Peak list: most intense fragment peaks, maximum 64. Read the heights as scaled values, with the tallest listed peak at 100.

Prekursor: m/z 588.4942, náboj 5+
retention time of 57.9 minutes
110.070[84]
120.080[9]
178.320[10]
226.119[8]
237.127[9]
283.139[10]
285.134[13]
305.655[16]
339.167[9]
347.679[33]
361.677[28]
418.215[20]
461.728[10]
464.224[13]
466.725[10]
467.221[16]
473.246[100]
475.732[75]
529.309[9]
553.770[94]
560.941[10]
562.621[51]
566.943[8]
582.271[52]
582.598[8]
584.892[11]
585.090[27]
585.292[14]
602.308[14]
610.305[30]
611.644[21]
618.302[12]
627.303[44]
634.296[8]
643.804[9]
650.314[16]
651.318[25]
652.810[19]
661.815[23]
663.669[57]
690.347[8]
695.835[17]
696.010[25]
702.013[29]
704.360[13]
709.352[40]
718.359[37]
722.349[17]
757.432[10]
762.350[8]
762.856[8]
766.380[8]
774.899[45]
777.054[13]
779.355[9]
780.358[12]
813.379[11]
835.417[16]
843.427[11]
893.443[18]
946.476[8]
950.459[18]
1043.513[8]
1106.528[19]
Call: QRNWHLDPSTSLLHFPSSPQHPSNR
Confidence: 99%
Mass error: -1.2 ppm | Share of listed intensity explained: 77% | Cleavages seen: 16 of 24 | Precursor neutral mass: 2937.435 Da | Residues the ladder does not order: Q1-W4, P16-S17, P19-Q20, P22-R25
Matched peaks: {"Imm-H": 110.070, "Imm-F": 120.080, "internal-PQ": 226.119, "y4++": 237.127, "internal-HF": 285.134, "y5++": 305.655, "b5++": 361.677, "b6++": 418.215, "y8++": 461.728, "y12+++": 464.224, "b7-H2O++": 466.725, "b7-NH3++": 467.221, "y4": 473.246, "b7++": 475.732, "y10++": 553.770, "b14+++": 562.621, "p-H2O^5": 584.892, "p-NH3^5": 585.090, "b4": 585.292, "y16+++": 602.308, "y5": 610.305, "b15+++": 611.644, "b10++": 618.302, "y11++": 627.303, "internal-PSSPQH": 634.296, "b11-H2O++": 652.810, "b11++": 661.815, "y18+++": 663.669, "y12++": 695.835, "b18+++": 702.013, "b12-H2O++": 709.352, "b12++": 718.359, "b5": 722.349, "b13-NH3++": 766.380, "b13++": 774.899, "b20+++": 777.054, "b14++": 843.427, "y17++": 946.476, "b7": 950.459, "b18-H2O++": 1043.513, "y10": 1106.528}

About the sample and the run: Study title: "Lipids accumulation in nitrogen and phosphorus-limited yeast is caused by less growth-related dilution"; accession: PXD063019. Species in the dataset: Yarrowia lipolytica and Rhodotorula toruloides. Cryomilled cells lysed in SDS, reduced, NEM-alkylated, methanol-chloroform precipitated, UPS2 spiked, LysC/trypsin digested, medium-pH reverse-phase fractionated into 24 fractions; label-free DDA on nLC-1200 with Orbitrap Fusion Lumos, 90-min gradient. Recorded for this sample: strain: IFO0880; material: cells; method: label-free data-dependent acquisition, Orbitrap Fusion Lumos. Protein digestion was performed with trypsin. Peptides were fragmented with HCD.